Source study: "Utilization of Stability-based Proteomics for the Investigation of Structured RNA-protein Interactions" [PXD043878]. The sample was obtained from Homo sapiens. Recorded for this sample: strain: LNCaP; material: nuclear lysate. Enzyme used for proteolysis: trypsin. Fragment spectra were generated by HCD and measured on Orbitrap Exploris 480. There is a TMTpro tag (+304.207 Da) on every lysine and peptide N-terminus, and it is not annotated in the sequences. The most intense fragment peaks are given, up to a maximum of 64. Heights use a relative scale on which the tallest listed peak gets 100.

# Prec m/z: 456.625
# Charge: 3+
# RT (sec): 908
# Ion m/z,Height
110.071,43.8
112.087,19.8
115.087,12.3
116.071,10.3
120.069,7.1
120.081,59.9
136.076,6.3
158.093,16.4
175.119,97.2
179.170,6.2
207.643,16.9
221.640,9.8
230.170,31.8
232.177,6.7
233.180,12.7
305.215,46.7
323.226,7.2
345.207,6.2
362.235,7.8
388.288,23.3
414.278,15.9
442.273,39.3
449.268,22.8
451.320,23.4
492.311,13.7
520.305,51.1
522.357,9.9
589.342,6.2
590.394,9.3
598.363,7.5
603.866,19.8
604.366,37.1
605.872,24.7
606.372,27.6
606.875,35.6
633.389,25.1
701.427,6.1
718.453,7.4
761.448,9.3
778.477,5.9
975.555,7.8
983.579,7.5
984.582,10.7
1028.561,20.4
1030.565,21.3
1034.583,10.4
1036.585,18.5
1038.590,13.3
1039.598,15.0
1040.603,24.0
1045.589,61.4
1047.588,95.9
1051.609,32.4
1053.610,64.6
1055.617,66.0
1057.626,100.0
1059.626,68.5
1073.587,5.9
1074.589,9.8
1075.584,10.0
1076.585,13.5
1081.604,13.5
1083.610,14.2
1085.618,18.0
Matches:
1. GSALQKR 99%
Modified residues: only the fixed ones
Formula: C47[13C]14H108N14[15N]4O16
Share of listed intensity explained: 21%
Neutral mass: 1366.853 Da
Residues the ladder does not order: none
Fragment assignments:
R-NH3 immonium 112.087
y1-NH3 158.093
y1 175.119
intact tag 305.215
b1 362.235
b2 449.268
a3 492.311
b3 520.305
y2-NH3 590.394
b4 633.389
y3-NH3 718.453
b5 761.448